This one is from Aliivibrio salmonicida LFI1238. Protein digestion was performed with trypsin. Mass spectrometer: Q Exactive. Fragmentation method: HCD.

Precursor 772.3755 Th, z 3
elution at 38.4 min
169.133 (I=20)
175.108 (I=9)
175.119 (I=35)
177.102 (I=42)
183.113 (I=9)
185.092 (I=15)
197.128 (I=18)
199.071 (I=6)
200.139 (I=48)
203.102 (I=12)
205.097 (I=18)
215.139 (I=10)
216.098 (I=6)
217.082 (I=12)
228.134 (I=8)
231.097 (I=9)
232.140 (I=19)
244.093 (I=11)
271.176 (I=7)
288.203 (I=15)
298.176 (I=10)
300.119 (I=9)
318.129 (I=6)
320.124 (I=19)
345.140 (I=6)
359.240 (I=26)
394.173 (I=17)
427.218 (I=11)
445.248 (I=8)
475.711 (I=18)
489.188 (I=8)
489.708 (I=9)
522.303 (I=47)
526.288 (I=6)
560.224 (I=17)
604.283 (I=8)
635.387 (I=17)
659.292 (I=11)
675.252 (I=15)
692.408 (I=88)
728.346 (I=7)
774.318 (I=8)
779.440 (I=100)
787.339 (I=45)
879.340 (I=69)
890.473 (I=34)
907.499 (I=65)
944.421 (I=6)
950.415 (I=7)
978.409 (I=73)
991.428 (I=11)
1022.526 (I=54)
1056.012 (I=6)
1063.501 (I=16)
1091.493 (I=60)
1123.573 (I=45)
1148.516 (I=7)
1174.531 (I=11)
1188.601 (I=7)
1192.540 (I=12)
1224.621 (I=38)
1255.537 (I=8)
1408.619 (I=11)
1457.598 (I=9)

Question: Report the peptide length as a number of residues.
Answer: Residues: 21.

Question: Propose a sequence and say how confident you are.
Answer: GFDAGRC[+57.0215]DVLTTDQSGLYALR
Confidence: 99%

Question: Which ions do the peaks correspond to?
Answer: {"175.11": "internal TT-28", "175.12": "y1", "177.10": "a2", "185.09": "internal TT-18", "197.13": "internal LT-18", "199.07": "internal TD-18", "203.10": "internal TT", "205.10": "b2", "215.14": "internal LT", "216.10": "internal QS", "217.08": "internal TD", "244.09": "internal DQ", "271.18": "y2-17", "288.20": "y2", "300.12": "internal TTD-18", "318.13": "internal TTD", "320.12": "b3", "345.14": "internal TDQ", "359.24": "y3", "445.25": "y8-18^2", "489.19": "internal GRC[+57.0215]D", "489.71": "b9^2", "522.30": "y4", "604.28": "b6", "635.39": "y5", "692.41": "y6", "779.44": "y7", "879.34": "b8", "890.47": "y8-17", "907.50": "y8", "950.42": "a9", "978.41": "b9", "1022.53": "y9", "1056.01": "y19^2", "1063.50": "a10", "1091.49": "b10", "1123.57": "y10", "1174.53": "b11-18", "1192.54": "b11", "1224.62": "y11", "1408.62": "b13"}

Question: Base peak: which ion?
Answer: m/z 779.440 corresponds to y7, i.e. the last 7 residues (SGLYALR), charge 1+.